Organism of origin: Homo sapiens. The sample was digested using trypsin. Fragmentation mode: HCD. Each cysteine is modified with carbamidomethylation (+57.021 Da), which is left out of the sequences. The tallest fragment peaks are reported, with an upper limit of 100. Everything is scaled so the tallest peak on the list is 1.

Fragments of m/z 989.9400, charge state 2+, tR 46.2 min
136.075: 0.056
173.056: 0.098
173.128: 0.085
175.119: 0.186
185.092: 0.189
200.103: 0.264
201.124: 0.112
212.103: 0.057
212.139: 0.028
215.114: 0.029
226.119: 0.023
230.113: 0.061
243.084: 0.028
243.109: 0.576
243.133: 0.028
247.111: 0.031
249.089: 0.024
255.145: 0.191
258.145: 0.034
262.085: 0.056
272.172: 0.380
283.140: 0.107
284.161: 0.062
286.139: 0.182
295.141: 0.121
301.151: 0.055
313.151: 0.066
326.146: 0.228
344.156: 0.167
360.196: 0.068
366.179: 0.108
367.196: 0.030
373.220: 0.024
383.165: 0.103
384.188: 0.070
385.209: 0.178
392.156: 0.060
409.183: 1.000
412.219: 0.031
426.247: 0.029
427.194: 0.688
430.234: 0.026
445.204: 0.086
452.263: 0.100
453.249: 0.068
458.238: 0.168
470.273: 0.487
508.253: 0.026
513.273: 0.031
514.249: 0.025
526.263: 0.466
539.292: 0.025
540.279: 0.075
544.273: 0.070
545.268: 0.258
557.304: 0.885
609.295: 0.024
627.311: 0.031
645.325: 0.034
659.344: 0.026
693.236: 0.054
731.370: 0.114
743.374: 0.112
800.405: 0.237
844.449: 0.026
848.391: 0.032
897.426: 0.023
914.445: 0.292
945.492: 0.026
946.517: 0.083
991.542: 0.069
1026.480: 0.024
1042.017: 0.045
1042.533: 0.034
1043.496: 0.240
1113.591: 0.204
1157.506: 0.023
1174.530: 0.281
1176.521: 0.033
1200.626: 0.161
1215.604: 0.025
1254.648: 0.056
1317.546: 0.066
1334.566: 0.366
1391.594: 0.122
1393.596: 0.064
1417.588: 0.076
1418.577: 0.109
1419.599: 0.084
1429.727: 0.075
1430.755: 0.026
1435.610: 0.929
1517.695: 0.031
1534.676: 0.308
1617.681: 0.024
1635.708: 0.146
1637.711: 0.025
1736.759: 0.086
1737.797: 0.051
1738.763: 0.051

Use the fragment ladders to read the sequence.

Precursor m/z 989.9400, charge 2+, neutral mass 1977.865 Da.

Start at 19.018 (water plus a proton) and follow the y series from the C-terminus:
y1 175.119: +156.101 = R
y2 272.172: +97.053 = P
y3 373.220: +101.048 = T
y4 470.273: +97.053 = P
y5 557.304: +87.031 = S
y7 800.405: +243.101 = a gap that fits D + Q, or E + N, or G + W (order open)
y8 914.445: +114.040 = N
y9 1043.496: +129.051 = E
y10 1174.530: +131.034 = M
y11 1334.566: +160.036 = C(+57.02)
y12 1435.610: +101.044 = T
y13 1534.676: +99.066 = V
y15 1736.759: +202.083 = a gap that fits A + M, or T + T (order open)
MH+ minus the last y ion: 242.11 = a gap that fits E + L/I, or N + Q (order open)

We read the b series from the N-terminus, starting from a proton (1.007):
b2 243.109: +242.102 = a gap that fits N + Q (order open)
b3 344.156: +101.047 = T
b4 445.204: +101.048 = T
b5 544.273: +99.069 = V
b6 645.325: +101.052 = T

Sequence with mass gaps: [gap 242.102]TTVTCMEN[gap 243.101]SPTPR.

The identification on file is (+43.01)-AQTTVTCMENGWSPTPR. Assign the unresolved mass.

242.102 Da is (+43.01)-AQ, whose residues add up to 242.102.
243.101 Da is GW, whose residues add up to 243.101.
Whole peptide: calculated 1977.867 Da, measured 1977.865.

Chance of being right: 99%
Assigned peaks:
internal TV-CO: 173.128
y1: 175.119
internal SP: 185.092
internal TV: 201.124
internal QT-H2O: 212.103
a2: 215.114
internal QT: 230.113
b2: 243.109
y2-NH3: 255.145
internal TC: 262.085
y2: 272.172
internal SPT: 286.139
b3-H2O: 326.146
b3: 344.156
y3: 373.220
b4-H2O: 427.194
b4: 445.204
y4-H2O: 452.263
y4-NH3: 453.249
y4: 470.273
b5-H2O: 526.263
y5-H2O: 539.292
y5-NH3: 540.279
b5: 544.273
y5: 557.304
b6-H2O: 627.311
b6: 645.325
y7: 800.405
y8-NH3: 897.426
y8: 914.445
y9: 1043.496
y10-NH3: 1157.506
y10: 1174.530
y11-NH3: 1317.546
y11: 1334.566
y12-H2O: 1417.588
y12-NH3: 1418.577
y12: 1435.610
y13: 1534.676
y15: 1736.759